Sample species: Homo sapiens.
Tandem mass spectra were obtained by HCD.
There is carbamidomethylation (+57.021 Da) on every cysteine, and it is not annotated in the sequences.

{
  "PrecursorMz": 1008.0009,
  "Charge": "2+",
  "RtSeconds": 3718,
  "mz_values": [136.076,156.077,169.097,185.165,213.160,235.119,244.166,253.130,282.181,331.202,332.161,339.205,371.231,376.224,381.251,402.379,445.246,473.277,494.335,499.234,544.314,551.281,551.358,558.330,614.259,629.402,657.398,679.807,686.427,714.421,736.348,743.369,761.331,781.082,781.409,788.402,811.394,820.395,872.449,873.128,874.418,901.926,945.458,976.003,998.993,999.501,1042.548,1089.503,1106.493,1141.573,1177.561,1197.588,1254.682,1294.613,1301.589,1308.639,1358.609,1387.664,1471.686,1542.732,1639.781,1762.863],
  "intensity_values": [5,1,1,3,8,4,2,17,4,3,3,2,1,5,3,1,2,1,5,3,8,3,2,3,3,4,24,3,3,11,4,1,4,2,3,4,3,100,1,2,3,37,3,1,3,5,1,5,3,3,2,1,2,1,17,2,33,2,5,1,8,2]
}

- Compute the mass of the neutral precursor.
  That works out to 2013.987 Da: (m/z − 1.00728) × 2.

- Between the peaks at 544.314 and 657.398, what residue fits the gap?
  The peaks are 113.084 apart, matching leucine or isoleucine (L/I) with residue mass 113.084.

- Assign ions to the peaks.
  156.077 → y1 +H
253.130 → y2 +P
499.234 → y4 +M(+15.99)V
614.259 → y5 +D
761.331 → y6 +F
874.418 → y7 +L
945.458 → y8 +A
1089.503 → y10 +GS
1301.589 → y12 +PD
1358.609 → y13 +G
679.807 → y13^2+
1471.686 → y14 +L
736.348 → y14^2+
1542.732 → y15 +A
1639.781 → y16 +P
820.395 → y16^2+
901.926 → y17^2+ +Y
213.160 → b2 +VL
376.224 → b3 +Y
473.277 → b4 +P
544.314 → b5 +A
657.398 → b6 +L
714.421 → b7 +G
1254.682 → b13
1762.863 → b17
235.119 → y2-18
1294.613 → y13-64
811.394 → y16-18^2+
185.165 → a2
629.402 → a6
686.427 → a7
976.003 → prec-64^2+
998.993 → prec-18^2+
169.097 → internal-PA
282.181 → internal-PAL
332.161 → internal-YPA
339.205 → internal-PALG
445.246 → internal-LYPA
551.281 → internal-PALGPD
136.076 → imm. Y
999.501 → prec-18^2+ M+1

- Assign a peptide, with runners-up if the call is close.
  VLYPALGPDGSALFDM(+15.99)VPH (secure)

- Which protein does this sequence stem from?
  Protocadherin gamma-B4 (PCDHGB4, Q9UN71), residues 560 to 578.